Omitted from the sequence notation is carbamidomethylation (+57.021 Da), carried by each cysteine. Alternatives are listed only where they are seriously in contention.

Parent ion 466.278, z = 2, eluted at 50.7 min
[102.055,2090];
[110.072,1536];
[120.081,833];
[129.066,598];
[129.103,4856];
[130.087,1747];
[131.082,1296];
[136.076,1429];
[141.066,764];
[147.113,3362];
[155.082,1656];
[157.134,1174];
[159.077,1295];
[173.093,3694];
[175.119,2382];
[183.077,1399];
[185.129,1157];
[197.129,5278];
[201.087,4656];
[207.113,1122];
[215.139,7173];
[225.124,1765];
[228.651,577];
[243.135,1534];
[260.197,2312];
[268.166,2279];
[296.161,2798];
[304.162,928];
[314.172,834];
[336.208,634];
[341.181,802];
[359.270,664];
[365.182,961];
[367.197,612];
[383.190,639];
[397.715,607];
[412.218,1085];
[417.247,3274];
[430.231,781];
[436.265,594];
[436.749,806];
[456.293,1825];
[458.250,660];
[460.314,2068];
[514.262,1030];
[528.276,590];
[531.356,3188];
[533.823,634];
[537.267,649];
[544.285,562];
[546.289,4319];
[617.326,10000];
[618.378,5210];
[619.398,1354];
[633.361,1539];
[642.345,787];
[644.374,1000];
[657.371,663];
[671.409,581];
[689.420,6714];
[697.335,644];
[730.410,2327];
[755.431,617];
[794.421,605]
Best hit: ELASATVIK [confident, 99%]
Modifications: none
Molecular formula: C41H74N10O14
Calculated mass: 930.5386 Da
Bond coverage: 7 of 8
Source protein: MICOS complex subunit Mic27 (Apool, Q78IK4)
Protein positions: 223-231
Protein's organism: Mus musculus
Observed mass: 930.541 Da
Residues whose order the peaks leave open: E1-L2
Fragment ions:
| m/z | ion |
|---|---|
| 102.06 | a1 |
| 129.10 | y1-H2O |
| 130.09 | y1-NH3 |
| 147.11 | y1 |
| 215.14 | a2 |
| 225.12 | b2-H2O |
| 243.14 | b2 |
| 260.20 | y2 |
| 296.16 | b3-H2O |
| 314.17 | b3 |
| 336.21 | y7-H2O++ |
| 359.27 | y3 |
| 383.19 | b4-H2O |
| 460.31 | y4 |
| 531.36 | y5 |
| 618.38 | y6 |
| 671.41 | y7-H2O |
| 689.42 | y7 |

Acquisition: Derived from Mus musculus. Sample details: genotype: wild type; health: healthy. The protease here was trypsin. The peptide ions were fragmented by HCD; the mass spectrometer was Q Exactive HF-X.